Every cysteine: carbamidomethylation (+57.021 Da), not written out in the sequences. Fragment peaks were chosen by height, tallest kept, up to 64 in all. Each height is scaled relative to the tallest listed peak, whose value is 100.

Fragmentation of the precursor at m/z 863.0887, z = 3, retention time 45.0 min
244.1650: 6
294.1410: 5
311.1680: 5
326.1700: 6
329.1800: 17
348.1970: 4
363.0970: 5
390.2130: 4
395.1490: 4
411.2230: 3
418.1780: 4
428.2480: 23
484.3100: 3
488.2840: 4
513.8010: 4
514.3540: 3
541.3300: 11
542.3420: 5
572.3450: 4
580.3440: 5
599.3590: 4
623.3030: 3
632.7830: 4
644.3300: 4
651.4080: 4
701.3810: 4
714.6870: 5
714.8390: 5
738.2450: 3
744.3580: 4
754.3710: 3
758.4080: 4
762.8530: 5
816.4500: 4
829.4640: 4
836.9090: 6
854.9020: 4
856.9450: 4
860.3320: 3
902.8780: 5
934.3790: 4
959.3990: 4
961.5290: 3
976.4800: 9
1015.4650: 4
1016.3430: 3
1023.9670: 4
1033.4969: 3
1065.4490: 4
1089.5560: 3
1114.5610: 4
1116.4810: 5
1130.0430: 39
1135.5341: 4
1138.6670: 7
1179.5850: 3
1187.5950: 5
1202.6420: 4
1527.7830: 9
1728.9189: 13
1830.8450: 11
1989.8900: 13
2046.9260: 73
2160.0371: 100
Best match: NTIVIGASCDTNEVHFAWLNTPK
Chance of being right: 0.90
Not ruled out: none close
Chemical formula: C114H175N31O36S
Error: -3.6 ppm
Cleavages seen: 8 of 22
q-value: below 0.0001
Measured neutral mass: 2586.244 Da
Residues whose order the peaks leave open: N1-I3, A7-F16, L19-T21, P22-K23
What each peak is: 244.1650 is y2 | 311.1680 is b3-H2O | 329.1800 is b3 | 363.0970 is int(SCD) | 411.2230 is b4-NH3 | 428.2480 is b4 | 541.3300 is b5 | 572.3450 is y5 | 580.3440 is b6-H2O | 758.4080 is y6 | 829.4640 is y7 | 1015.4650 is y18-NH3++ | 1023.9670 is y18++ | 1130.0430 is y20++ | 1989.8900 is y17 | 2046.9260 is y18 | 2160.0371 is y19

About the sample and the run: organism=Flavobacterium johnsoniae. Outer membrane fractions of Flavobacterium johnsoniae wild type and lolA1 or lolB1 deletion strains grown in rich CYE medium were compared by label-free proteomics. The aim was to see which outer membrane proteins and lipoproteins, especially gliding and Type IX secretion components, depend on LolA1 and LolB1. Proteolytic enzyme: trypsin. MS instrument: timsTOF Pro.